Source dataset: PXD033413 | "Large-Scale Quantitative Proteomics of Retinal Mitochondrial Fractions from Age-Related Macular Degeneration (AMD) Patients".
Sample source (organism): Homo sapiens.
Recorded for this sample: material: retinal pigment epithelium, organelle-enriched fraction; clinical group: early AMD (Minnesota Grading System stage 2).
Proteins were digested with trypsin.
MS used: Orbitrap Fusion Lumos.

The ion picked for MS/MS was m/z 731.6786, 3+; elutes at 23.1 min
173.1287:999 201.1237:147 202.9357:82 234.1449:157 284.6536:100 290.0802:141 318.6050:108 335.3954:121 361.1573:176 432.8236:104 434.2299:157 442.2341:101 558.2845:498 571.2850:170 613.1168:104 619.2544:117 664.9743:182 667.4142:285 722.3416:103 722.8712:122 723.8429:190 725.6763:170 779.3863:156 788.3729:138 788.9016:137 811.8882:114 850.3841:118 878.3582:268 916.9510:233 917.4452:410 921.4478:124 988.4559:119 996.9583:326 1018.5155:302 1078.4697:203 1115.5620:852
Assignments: y2 +SK 234.1449 | y4 +AE 434.2299 | y5 +H 571.2850 | y7 +AH 779.3863 | y9 +AA 921.4478 | y10 +P 1018.5155 | y11 +P 1115.5620 | y11^2 558.2845 | y17^2 916.9510 | y18^2 +C[+57.0215] 996.9583 | y18^3 664.9743 | b2 +SL 201.1237 | b3 +C[+57.0215] 361.1573 | b9 1078.4697 | b15^2 811.8882 | y18-NH3^2 988.4559 | a2 173.1287 | precursor-H2O^3 725.6763 | int. C[+57.0215]E 290.0802 | y17^2 13C 917.4452
First choice: SLC[+57.0215]EQVSHHPPAAAHHAESK (prob. 90%)
Formula: C92H141N31O30S; Monoisotopic mass: 2192.0181 Da; Precursor error: -1.9 ppm; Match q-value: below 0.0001; Protein match: Oxysterol-binding protein 1 (OSBP, P22059); Location: 515-534; Protein's organism: Homo sapiens; Precursor neutral mass: 2192.014 Da; Residues whose order the peaks leave open: S1-L2, E4-H9, A14-H15, A17-E18, S19-K20